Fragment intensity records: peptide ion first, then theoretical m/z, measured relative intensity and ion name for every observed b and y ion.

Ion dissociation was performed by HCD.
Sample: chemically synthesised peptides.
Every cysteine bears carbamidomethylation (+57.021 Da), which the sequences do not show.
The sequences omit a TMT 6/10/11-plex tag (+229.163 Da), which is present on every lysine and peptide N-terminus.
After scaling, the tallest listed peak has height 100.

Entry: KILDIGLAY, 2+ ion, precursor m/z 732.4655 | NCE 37
182.081 10 y1
253.118 7 y2
464.815 96 b4²⁺
521.357 15 b5²⁺
549.868 100 b6²⁺
587.428 7 b1
606.410 35 b7²⁺
641.929 15 b8²⁺
700.512 4 b2
813.596 3 b3
928.623 18 b4
1041.707 4 b5
1098.729 14 b6
1211.813 3 b7

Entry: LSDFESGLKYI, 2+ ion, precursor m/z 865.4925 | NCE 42
343.254 40 b1
430.286 24 b2
545.313 100 b3
652.423 25 y3
692.382 19 b4
718.414 9 b9²⁺
765.507 6 y4
821.424 26 b5
822.529 6 y5
908.456 10 b6
965.478 27 b7
1038.603 4 y7
1078.562 12 b8
1185.672 8 y8
1387.731 3 y10

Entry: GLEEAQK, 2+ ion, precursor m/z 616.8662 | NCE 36
287.192 5 b1
376.276 100 y1
400.276 7 b2
504.334 7 y2
529.318 15 b3
575.371 15 y3
658.361 20 b4
704.414 9 y4
729.398 8 b5
833.457 7 y5
857.457 14 b6
946.541 6 y6

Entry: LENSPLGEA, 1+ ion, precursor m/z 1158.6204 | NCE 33
276.119 1 y3
343.254 36 b1
389.203 2 y4
472.297 56 b2
486.256 23 y5
573.288 7 y6
586.340 64 b3
673.372 100 b4
770.425 6 b5
883.509 25 b6
940.530 17 b7
1069.573 30 b8

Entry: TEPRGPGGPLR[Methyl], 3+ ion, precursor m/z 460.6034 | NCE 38
189.135 51 y1
302.219 2 y2
305.687 10 y6²⁺
331.218 21 b1
334.198 2 y7²⁺
357.211 13 b4²⁺
385.722 2 b5²⁺
399.271 5 y3
456.293 9 y4
460.260 82 b2
460.775 100 y9²⁺
462.759 2 b7²⁺
491.269 25 b8²⁺
513.314 25 y5
525.296 1 y10²⁺
539.796 5 b9²⁺
557.313 3 b3
596.338 5 b10²⁺
610.367 17 y6
667.389 29 y7

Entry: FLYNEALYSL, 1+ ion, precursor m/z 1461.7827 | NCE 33
219.134 1 y2
377.239 46 b1
490.323 49 b2
653.386 38 b3
767.429 34 b4
896.472 81 b5
967.509 100 b6
1080.593 58 b7
1243.656 18 b8
1330.688 8 b9

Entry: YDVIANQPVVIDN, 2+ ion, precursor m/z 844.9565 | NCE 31
133.061 12 y1
248.088 29 y2
361.172 13 y3
393.234 3 b1
460.240 8 y4
508.260 13 b2
607.329 29 b3
656.361 16 y6
720.413 60 b4
791.450 41 b5
905.493 30 b6
1033.552 100 b7
1130.604 2 b8
1229.673 14 b9
1328.741 9 b10

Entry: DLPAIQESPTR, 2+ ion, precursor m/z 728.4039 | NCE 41
175.119 32 y1
276.167 2 y2
345.197 100 b1
373.219 12 y3
458.281 31 b2
460.251 29 y4
555.334 9 b3
589.294 4 y5
626.371 40 b4
717.353 4 y6
739.455 16 b5
830.437 4 y7
867.514 6 b6
901.474 6 y8
996.556 5 b7
998.527 25 y9
1083.588 2 b8
1111.611 23 y10

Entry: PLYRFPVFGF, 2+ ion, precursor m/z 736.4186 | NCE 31
166.086 34 y1
223.108 26 y2
370.176 52 y3
440.307 46 b2
453.774 20 b5²⁺
502.300 22 b6²⁺
551.834 69 b7²⁺
566.297 41 y5
603.370 28 b3
625.368 100 b8²⁺
653.879 63 b9²⁺
759.471 21 b4
1032.530 30 y8
1102.661 26 b7

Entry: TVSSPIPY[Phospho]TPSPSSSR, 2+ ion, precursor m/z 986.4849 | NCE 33
175.119 17 y1
262.151 8 y2
331.218 48 b1
349.183 8 y3
430.286 56 b2
436.215 4 y4
517.318 48 b3
533.268 60 y5
579.745 8 y10²⁺
604.350 72 b4
620.300 3 y6
701.403 5 b5
717.353 32 y7
814.487 100 b6
818.400 10 y8
911.540 1 b7
1061.430 3 y9
1154.570 5 b8
1158.483 71 y10
1255.617 5 b9
1271.567 4 y11
1368.620 34 y12
1439.702 3 b11
1455.652 10 y13
1542.684 16 y14
1623.787 1 b13
1641.752 7 y15

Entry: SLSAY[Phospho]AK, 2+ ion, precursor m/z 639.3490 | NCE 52
317.202 100 b1
376.276 47 y1
430.286 38 b2
447.313 21 y2
517.318 43 b3
588.355 26 b4